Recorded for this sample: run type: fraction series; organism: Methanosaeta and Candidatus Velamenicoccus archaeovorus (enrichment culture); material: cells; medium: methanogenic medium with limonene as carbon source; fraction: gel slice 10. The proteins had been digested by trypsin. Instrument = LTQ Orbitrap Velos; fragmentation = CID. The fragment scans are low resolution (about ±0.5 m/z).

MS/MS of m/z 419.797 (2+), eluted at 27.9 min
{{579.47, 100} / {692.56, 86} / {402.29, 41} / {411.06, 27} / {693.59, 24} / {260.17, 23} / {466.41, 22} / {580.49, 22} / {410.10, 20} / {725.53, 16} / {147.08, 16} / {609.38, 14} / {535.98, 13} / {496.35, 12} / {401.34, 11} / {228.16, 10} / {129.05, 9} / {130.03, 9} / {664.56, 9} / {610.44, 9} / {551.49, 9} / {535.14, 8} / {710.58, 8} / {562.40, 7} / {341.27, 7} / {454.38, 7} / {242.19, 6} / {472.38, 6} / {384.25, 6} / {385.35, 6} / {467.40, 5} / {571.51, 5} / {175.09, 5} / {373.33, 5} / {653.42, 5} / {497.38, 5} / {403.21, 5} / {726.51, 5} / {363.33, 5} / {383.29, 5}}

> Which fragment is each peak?
147.08: y1 +K, 260.17: y2 +L, 373.33: y3 +I, 472.38: y4 +V, 466.41: b4, 579.47: b5 +I, 692.56: b6 +L, 454.38: y4-H2O, 562.40: b5-NH3, 129.05: a1 or y1-H2O, 551.49: a5 or y5-H2O, 664.56: a6 or y6-H2O, 411.06: parent-H2O++, 467.40: b4 iso1, 580.49: b5 iso1, 693.59: b6 iso1

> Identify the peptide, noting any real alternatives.
- RLPVILK, probability 99%

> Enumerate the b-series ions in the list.
b4, b5 and b6.